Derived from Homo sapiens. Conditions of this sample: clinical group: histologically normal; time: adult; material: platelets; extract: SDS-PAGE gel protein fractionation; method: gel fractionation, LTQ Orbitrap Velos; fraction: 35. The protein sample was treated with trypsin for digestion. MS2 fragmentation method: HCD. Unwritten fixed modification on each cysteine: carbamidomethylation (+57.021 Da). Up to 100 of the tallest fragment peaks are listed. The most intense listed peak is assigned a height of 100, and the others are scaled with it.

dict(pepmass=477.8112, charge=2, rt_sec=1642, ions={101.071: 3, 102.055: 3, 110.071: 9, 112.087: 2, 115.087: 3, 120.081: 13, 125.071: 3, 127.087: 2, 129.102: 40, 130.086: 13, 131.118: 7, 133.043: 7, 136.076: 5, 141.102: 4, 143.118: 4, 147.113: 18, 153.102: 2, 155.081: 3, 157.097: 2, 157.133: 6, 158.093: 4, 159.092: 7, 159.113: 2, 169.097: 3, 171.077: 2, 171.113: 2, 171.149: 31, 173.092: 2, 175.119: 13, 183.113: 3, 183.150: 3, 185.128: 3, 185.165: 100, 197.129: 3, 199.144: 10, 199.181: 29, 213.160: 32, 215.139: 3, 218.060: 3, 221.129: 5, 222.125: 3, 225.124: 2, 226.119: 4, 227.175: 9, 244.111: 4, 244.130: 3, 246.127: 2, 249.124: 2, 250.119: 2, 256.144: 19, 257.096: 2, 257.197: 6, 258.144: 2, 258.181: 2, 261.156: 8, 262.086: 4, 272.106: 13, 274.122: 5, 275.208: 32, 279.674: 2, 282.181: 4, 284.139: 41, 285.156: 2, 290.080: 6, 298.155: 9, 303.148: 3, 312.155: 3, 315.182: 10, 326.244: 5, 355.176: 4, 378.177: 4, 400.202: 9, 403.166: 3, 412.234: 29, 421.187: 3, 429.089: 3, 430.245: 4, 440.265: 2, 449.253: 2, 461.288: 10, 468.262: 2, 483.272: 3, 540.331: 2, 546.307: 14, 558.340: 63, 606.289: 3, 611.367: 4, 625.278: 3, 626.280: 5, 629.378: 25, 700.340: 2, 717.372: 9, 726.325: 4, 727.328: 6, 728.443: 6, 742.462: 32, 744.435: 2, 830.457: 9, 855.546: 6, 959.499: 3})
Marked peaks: 129.10: y1-H2O; 130.09: y1-NH3; 147.11: y1; 159.09: imm W; 185.17: a2; 213.16: b2; 257.20: y2-H2O; 258.18: y2-NH3; 275.21: y2; 279.67: y4^2+; 282.18: int(LAP); 326.24: b3; 355.18: int(APW); 412.23: int(PWK); 461.29: y3; 468.26: int(LAPW); 483.27: int(APWK); 540.33: y4-H2O; 558.34: y4; 629.38: y5; 742.46: y6; 855.55: y7
Leading candidate: VILAPWKK
Est. probability: 0.99
Mods: none
Chemical formula: C48H79N11O9
Calculated mass: 953.6062 Da
Explained intensity: 49%
Bond coverage: 7 of 7
Source protein: Platelet endothelial cell adhesion molecule (PECAM1, P16284)
Measured neutral mass: 953.608 Da